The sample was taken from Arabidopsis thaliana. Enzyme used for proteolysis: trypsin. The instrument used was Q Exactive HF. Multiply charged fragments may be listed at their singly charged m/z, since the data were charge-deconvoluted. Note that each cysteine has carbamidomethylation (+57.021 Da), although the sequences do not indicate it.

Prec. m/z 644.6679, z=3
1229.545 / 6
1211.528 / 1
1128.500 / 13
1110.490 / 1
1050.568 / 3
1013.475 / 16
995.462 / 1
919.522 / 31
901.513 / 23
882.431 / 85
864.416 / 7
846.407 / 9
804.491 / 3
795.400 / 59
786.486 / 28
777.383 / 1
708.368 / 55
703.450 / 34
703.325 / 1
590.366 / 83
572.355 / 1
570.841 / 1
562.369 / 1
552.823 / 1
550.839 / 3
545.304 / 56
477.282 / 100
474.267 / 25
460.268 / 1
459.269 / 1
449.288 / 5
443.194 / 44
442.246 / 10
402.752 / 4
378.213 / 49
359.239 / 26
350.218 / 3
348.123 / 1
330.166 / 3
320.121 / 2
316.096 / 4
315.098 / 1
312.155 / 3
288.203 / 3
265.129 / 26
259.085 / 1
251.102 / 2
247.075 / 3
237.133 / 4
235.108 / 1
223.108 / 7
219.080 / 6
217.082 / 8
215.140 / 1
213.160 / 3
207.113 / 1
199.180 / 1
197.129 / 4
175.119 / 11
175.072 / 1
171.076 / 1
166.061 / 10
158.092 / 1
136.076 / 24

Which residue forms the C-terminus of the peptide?
R (arginine).

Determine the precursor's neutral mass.
The neutral mass is 1930.982 Da, from (m/z − 1.00728) × 3.

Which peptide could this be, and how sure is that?
[+27.9949]-HVLVILTDMSSYADALR
How sure: 0.85
Other contenders: other [0.15]

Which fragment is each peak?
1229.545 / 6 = y11
1211.528 / 1 = y11-H2O
1128.500 / 13 = y10
1110.490 / 1 = y10-H2O
1050.568 / 3 = b9
1013.475 / 16 = y9
995.462 / 1 = y9-H2O
919.522 / 31 = b8
901.513 / 23 = b8-H2O
882.431 / 85 = y8
864.416 / 7 = y8-H2O
846.407 / 9 = ?
804.491 / 3 = b7
795.400 / 59 = y7
786.486 / 28 = b7-H2O
777.383 / 1 = y7-H2O
708.368 / 55 = y6
703.450 / 34 = b6
703.325 / 1 = ?
590.366 / 83 = b5
572.355 / 1 = b5-H2O
570.841 / 1 = ?
562.369 / 1 = a5
552.823 / 1 = ?
550.839 / 3 = ?
545.304 / 56 = y5
477.282 / 100 = b4
474.267 / 25 = y4
460.268 / 1 = b8++
459.269 / 1 = b4-H2O
449.288 / 5 = a4
443.194 / 44 = ?
442.246 / 10 = ?
402.752 / 4 = b7++
378.213 / 49 = b3
359.239 / 26 = y3
350.218 / 3 = a3
348.123 / 1 = int(TDM)
330.166 / 3 = int(LTD)
320.121 / 2 = ?
316.096 / 4 = ?
315.098 / 1 = ?
312.155 / 3 = int(LTD-H2O)
288.203 / 3 = y2
265.129 / 26 = b2
259.085 / 1 = ?
251.102 / 2 = int(SY)
247.075 / 3 = int(DM)
237.133 / 4 = a2
235.108 / 1 = int(YA)
223.108 / 7 = int(SY-CO)
219.080 / 6 = int(MS)
217.082 / 8 = int(TD)
215.140 / 1 = int(LT)
213.160 / 3 = int(VL)
207.113 / 1 = int(YA-CO)
199.180 / 1 = ?
197.129 / 4 = int(LT-H2O)
175.119 / 11 = y1
175.072 / 1 = int(SS)
171.076 / 1 = ?
166.061 / 10 = b1
158.092 / 1 = y1-NH3
136.076 / 24 = imm(Y)

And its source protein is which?
V-type proton ATPase subunit B2 (VHA-B2, Q9SZN1), residues 269 to 285 (not unique: other genes encoding it, 8).